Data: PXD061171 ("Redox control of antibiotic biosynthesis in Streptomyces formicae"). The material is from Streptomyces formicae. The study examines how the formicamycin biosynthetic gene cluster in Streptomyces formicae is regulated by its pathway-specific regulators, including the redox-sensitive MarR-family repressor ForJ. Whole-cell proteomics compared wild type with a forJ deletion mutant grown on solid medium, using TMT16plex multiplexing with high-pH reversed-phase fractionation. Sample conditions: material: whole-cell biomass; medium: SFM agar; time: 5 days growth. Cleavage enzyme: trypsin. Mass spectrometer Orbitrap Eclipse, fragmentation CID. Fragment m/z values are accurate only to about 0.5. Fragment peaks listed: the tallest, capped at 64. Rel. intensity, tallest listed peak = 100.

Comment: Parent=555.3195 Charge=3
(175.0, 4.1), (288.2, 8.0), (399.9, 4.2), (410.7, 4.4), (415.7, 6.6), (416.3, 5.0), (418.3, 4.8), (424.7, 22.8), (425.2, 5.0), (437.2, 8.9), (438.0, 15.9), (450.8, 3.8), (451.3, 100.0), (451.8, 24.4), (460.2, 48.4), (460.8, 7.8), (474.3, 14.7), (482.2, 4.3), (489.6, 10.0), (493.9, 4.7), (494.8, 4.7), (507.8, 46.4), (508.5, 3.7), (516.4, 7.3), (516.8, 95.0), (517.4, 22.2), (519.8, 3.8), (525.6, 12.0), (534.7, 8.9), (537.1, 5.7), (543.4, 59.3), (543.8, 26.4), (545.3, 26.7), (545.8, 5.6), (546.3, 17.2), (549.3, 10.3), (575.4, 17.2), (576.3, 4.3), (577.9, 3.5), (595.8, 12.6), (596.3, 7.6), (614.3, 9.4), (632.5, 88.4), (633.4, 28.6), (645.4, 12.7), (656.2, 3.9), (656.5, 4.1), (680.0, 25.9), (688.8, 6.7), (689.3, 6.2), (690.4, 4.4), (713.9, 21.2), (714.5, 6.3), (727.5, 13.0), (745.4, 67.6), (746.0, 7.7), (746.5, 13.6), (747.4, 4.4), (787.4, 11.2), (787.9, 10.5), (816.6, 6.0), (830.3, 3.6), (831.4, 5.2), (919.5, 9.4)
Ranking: {"(+304.21)-LSAGGGTAIGTWLR": "99%"}
Modifications: a TMTpro tag on the N-terminus; Formula: C68[13C]7H123N19[15N]2O21; Theoretical neutral mass: 1662.9378 Da; Error: -0.7 ppm; Share of listed intensity explained: 43%; Order not shown by the fragments: S2-G4, G5-T7, W12-L13
Peak assignments:
(175.0, 4.1) y1+, (288.2, 8.0) unknown, (399.9, 4.2) unknown, (410.7, 4.4) unknown, (415.7, 6.6) unknown, (416.3, 5.0) unknown, (418.3, 4.8) b1+, (424.7, 22.8) b7++, (425.2, 5.0) unknown, (437.2, 8.9) unknown, (438.0, 15.9) unknown, (450.8, 3.8) unknown, (451.3, 100.0) b8-H2O++, (451.8, 24.4) unknown, (460.2, 48.4) b8++, (460.8, 7.8) unknown, (474.3, 14.7) y3+, (482.2, 4.3) unknown, (489.6, 10.0) unknown, (493.9, 4.7) unknown, (494.8, 4.7) unknown, (507.8, 46.4) unknown, (508.5, 3.7) unknown, (516.4, 7.3) y10++, (516.8, 95.0) unknown, (517.4, 22.2) unknown, (519.8, 3.8) unknown, (525.6, 12.0) unknown, (534.7, 8.9) unknown, (537.1, 5.7) unknown, (543.4, 59.3) unknown, (543.8, 26.4) unknown, (545.3, 26.7) unknown, (545.8, 5.6) unknown, (546.3, 17.2) unknown, (549.3, 10.3) prec-H2O+++, (575.4, 17.2) y4+, (576.3, 4.3) unknown, (577.9, 3.5) unknown, (595.8, 12.6) b11++, (596.3, 7.6) unknown, (614.3, 9.4) y5-H2O+, (632.5, 88.4) y5+, (633.4, 28.6) unknown, (645.4, 12.7) unknown, (656.2, 3.9) unknown, (656.5, 4.1) unknown, (680.0, 25.9) b12-H2O++, (688.8, 6.7) unknown, (689.3, 6.2) unknown, (690.4, 4.4) unknown, (713.9, 21.2) unknown, (714.5, 6.3) unknown, (727.5, 13.0) y6-H2O+, (745.4, 67.6) y6+, (746.0, 7.7) unknown, (746.5, 13.6) unknown, (747.4, 4.4) unknown, (787.4, 11.2) unknown, (787.9, 10.5) unknown, (816.6, 6.0) y7+, (830.3, 3.6) unknown, (831.4, 5.2) unknown, (919.5, 9.4) b8+